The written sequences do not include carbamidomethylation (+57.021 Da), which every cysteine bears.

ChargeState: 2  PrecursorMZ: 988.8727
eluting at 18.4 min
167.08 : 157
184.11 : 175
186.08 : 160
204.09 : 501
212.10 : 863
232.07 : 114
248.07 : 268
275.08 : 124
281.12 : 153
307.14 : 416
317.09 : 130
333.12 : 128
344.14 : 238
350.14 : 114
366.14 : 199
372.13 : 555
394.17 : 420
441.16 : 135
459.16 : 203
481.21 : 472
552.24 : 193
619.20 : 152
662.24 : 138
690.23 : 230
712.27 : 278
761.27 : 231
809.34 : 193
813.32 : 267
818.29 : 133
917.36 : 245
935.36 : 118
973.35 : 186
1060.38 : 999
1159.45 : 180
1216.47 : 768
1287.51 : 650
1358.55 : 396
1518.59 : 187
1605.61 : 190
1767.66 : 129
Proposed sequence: PNCSCAAGVSCTCASSCK, probability 99%
Modified residues: only the fixed ones; Monoisotopic mass: 1975.7315 Da; Matched intensity: 84%; Backbone bonds with an ion: 15 of 17; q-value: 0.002; Observed mass: 1975.731 Da; Order not shown by the fragments: P1-N2, C17-K18
Identified fragments:
ion	m/z
y9	1060.38
b2	212.10
y11	1216.47
y12	1287.51
b3	372.13
y4	481.21
y3	394.17
y2	307.14
y13	1358.55
y6	712.27
int CS	248.07
y7	813.32
b9	917.36
a3	344.14
b7	761.27
b6	690.23
b4	459.16
y5	552.24
y15	1605.61
y14	1518.59
y8	973.35
y10	1159.45
a2	184.11
b5	619.20
a6	662.24
b4-H2O	441.16
b8	818.29
int TCA	333.12
int NC	275.08
int CA	232.07

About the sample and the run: Proteins digested either in solution (ISD) or by protein aggregation capture (PAC); optional plasma pretreatments coded SMSC and RPR; LC-MS/MS proteomics. The proteins had been digested by trypsin. Method used for fragmentation: HCD.